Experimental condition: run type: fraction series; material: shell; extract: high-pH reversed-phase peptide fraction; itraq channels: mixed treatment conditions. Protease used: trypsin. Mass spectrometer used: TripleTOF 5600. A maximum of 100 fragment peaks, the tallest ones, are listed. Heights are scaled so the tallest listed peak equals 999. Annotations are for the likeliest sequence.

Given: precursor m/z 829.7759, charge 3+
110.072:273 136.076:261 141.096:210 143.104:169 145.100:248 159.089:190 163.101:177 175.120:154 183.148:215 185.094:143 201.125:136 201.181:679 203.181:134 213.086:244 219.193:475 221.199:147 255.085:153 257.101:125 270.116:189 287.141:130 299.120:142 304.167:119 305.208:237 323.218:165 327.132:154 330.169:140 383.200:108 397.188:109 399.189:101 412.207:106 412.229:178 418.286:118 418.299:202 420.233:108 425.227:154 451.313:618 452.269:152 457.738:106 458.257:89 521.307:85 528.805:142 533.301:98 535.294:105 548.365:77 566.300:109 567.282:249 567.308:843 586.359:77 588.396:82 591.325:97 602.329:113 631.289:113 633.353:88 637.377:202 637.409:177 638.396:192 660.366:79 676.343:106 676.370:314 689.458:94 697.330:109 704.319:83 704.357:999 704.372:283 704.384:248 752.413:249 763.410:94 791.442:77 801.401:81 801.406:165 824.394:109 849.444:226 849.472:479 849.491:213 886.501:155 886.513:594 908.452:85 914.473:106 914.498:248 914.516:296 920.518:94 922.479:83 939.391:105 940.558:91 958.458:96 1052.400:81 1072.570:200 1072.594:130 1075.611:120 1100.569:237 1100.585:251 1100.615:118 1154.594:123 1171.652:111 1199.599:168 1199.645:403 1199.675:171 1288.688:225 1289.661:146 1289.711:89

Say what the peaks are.
H immonium	110.072
W immonium	159.089
tag ion	305.208
y_1	451.313
b_2	567.308
b_7-H2O++	591.325
y_2	637.409
a_3	676.370
b_3	704.372
y_3	752.413
b_4	801.406
y_4	849.472
a_5	886.501
b_5	914.498
b_6	1100.585
a_7	1171.652
b_7	1199.645
y_9	1288.688

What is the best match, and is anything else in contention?
[iTRAQ8plex]-FDHPIWVPDGGIPDWK[iTRAQ8plex] (confident)

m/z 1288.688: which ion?
m/z 1288.688 corresponds to y_9, i.e. the last 9 residues (PDGGIPDWK), charge 1+.

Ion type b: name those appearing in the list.
b2, b3, b4, b5, b6 and b7.

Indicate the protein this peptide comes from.
C3H1-type domain-containing protein (Ahy_B08g090234, A0A444XZS1), residues 172 to 187 (other genes whose proteins hold it: 1).

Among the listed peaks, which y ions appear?
y1, y2, y3, y4 and y9.